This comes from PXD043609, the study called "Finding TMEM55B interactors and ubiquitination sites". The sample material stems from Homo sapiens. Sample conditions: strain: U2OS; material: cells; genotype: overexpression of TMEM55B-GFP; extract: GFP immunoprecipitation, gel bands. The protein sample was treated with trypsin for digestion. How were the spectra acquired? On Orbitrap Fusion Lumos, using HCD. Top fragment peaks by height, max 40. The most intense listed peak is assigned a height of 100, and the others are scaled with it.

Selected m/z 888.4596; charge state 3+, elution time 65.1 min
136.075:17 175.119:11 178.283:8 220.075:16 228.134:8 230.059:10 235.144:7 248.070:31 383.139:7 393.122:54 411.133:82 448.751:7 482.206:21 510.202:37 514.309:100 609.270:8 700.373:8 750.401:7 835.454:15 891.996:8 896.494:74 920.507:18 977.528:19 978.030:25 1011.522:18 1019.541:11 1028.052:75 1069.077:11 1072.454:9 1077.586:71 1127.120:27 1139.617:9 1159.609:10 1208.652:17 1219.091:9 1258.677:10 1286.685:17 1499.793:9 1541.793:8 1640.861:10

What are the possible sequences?
C[Carbamidomethyl]SYVVTNGLGINVFKDPVADPNKR
How sure: 0.99

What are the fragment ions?
514.309: y4
411.133: b3
1028.052: y19²⁺
896.494: y8
1077.586: y20²⁺
393.122: b3-H2O
510.202: b4
248.070: b2
1127.120: y21²⁺
978.030: y18²⁺ isotope
482.206: a4
977.528: y18²⁺
920.507: y17²⁺
1011.522: y9
1208.652: y22²⁺
1286.685: y11
136.075: imm(Y)
220.075: a2
835.454: y15²⁺
175.119: y1
1069.077: y20-NH3²⁺
1019.541: y19-NH3²⁺
230.059: b2-H2O
1499.793: y13
1139.617: y10
228.134: int IN
700.373: y6
609.270: b5
891.996: y16²⁺
448.751: y8²⁺
750.401: y13²⁺
383.139: a3

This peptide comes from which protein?
Nicotinamide phosphoribosyltransferase (NAMPT, P43490), residues 401 to 424.